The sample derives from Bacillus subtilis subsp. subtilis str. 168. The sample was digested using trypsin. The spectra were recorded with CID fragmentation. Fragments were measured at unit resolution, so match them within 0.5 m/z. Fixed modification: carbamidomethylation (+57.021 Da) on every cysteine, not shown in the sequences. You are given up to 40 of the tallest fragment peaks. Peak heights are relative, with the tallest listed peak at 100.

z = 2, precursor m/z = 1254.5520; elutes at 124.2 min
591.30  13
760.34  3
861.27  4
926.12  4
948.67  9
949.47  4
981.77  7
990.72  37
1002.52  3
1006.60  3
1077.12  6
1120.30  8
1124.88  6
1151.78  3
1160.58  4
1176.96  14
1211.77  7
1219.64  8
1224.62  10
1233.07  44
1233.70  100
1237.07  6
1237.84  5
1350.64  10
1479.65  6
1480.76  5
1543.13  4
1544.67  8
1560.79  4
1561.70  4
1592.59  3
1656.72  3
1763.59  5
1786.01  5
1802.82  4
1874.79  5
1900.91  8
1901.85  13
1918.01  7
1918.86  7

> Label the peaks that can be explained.
591.30 is y5, 926.12 is y15^2+, 948.67 is y8, 949.47 is y8 M+1, 990.72 is y16^2+, 1120.30 is y19^2+, 1176.96 is y20^2+, 1219.64 is y10, 1350.64 is y11, 1479.65 is y12, 1480.76 is y12 M+1, 1560.79 is b13, 1561.70 is b13 M+1, 1656.72 is b14-NH3, 1802.82 is b15, 1900.91 is b16-NH3, 1918.01 is b16, 1918.86 is b16 M+1

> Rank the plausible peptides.
[Carbamyl]-ILSGDEEEIEMRDLEDEEDAK (confidence 0.85) / other (confidence 0.15)

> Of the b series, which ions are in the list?
b13, b15 and b16.

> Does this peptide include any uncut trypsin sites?
1, on the C-terminal side of R12.

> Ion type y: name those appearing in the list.
y5, y8, y10, y11, y12, y15, y16, y19 and y20.

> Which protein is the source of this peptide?
DNA-directed RNA polymerase subunit beta (rpoB, P37870), residues 1144 to 1164.